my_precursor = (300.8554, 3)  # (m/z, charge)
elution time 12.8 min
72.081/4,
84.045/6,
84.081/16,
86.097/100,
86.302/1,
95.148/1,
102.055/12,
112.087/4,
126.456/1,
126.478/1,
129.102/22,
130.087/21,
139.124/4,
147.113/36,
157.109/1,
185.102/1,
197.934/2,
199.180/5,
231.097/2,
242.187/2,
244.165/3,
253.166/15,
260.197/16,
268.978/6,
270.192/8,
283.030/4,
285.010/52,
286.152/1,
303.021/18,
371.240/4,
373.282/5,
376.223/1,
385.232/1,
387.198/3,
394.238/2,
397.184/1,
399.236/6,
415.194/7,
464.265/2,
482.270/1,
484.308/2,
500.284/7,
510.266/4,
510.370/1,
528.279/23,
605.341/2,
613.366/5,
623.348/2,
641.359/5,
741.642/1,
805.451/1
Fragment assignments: 147.113: y1, 260.197: y2, 373.282: y3, 394.238: y6++, 270.192: b2, 399.236: b3, 528.279: b4, 641.359: b5, 129.102: y1-H2O, 130.087: y1-NH3, 242.187: y2-H2O, 484.308: y4-H2O, 385.232: y6-H2O++, 253.166: b2-NH3, 510.266: b4-H2O, 623.348: b5-H2O, 371.240: a3, 500.284: a4, 613.366: a5, 286.152: RE internal, 397.184: REE-H2O internal, 415.194: REE internal, 84.045: E-H2O immonium, 84.081: K-NH3 immonium, 86.097: L/I immonium, 102.055: E immonium, 112.087: R-NH3 immonium
Candidates:
  LREELIK [confident]
PTMs: none | Calculated mass: 899.5440 Da | Explained intensity: 73% | Bonds covered: 6 of 6 | Protein: Chromatin modification-related protein EAF3 (SMACR_06777, A0A8S8ZQK5) | Protein's organism: Sordaria macrospora | Order taken from the database: none

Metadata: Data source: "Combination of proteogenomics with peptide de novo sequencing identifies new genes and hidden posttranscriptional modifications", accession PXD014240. Derived from Sordaria macrospora. The digestion used trypsin.